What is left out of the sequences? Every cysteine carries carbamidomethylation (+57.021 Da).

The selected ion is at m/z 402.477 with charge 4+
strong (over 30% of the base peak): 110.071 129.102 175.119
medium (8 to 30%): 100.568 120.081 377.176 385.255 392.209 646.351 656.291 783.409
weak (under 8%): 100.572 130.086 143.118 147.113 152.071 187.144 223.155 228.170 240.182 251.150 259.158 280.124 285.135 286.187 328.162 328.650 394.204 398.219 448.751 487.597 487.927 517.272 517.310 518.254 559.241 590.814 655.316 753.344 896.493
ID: KQGIFHIHEVRDK - 0.99
Modifications: none
Theoretical neutral mass: 1605.8740 Da
Share of listed intensity explained: 41%
Backbone bonds with an ion: 6 of 12
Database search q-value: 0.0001
Species: Homo sapiens
Measured neutral mass: 1605.879 Da
Order not fixed by the main ion series: K1-I4, F5-H6, V10-D12
Peak annotations: 147.113: y1, 517.310: y4, 259.158: y4²⁺, 646.351: y5, 783.409: y6, 392.209: y6²⁺, 896.493: y7, 448.751: y7²⁺, 590.814: y9²⁺, 487.597: b12³⁺, 129.102: y1-H2O, 130.086: y1-NH3, 120.081: b2-H2O²⁺, 286.187: a3, 398.219: p-NH3⁴⁺, 110.071: imm. H, 487.927: b12³⁺ iso1

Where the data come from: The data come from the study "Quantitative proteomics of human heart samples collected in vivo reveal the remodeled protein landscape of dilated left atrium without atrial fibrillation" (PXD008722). The sample was sourced from Homo sapiens. Recorded for this sample: material: right atrium biopsy; clinical group: mitral valve regurgitation; fraction: 8. Proteolysis: trypsin. These are HCD spectra acquired on Q Exactive.